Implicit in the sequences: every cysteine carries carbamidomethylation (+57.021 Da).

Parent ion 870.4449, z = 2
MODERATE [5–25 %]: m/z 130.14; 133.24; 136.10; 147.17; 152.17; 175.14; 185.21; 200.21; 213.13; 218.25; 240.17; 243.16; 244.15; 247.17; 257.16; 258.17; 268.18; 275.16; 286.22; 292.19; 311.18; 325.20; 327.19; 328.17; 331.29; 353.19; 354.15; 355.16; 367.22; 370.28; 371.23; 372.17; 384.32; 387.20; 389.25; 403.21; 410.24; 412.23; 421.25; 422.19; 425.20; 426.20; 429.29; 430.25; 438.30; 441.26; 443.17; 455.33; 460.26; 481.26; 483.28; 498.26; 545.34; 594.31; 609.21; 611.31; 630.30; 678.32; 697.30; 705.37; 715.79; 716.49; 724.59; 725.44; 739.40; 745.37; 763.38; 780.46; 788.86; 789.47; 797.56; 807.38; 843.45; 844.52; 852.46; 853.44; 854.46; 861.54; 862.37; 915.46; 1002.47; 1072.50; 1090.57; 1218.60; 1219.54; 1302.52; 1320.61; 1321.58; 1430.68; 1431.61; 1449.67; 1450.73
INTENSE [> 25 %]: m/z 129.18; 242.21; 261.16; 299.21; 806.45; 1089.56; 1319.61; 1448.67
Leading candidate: YKETESSAVREELAK, 0.99
Formula: C74H122N20O28 | Calculated monoisotopic mass: 1738.8737 Da | Precursor mass error: +0.9 ppm | Explained intensity: 36% | Bonds covered: 12 of 14 | From protein: UvrABC system protein A (uvrA, Q8X5U9) | Residues: 385-399 | Species: Escherichia coli | Residues whose order the peaks leave open: Y1-K2, R10-E11
Marked peaks: 129.18: y_1-H2O, 147.17: y_1, 200.21: y_2-H2O, 218.25: y_2, 275.16: b_2-NH3, 292.19: b_2, 331.29: y_3, 403.21: b_3-H2O, 421.25: b_3, 422.19: b_3 13C, 460.26: y_4, 545.34: y_10++, 745.37: y_6, 844.52: y_7, 861.54: parent-H2O++, 915.46: y_8, 1002.47: y_9, 1072.50: y_10-NH3, 1089.56: y_10, 1090.57: y_10 13C, 1218.60: y_11, 1219.54: y_11 13C, 1319.61: y_12, 1320.61: y_12 13C, 1430.68: y_13-H2O, 1431.61: y_13-NH3, 1448.67: y_13, 1449.67: y_13 13C

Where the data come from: Sample species: Escherichia coli. Sample conditions: material: cell pellet; medium: Mueller-Hinton II broth; time: overnight culture. Digest: trypsin. These are HCD spectra acquired on Orbitrap Fusion Lumos. Fragment masses are of low resolution, good to about 0.5 m/z.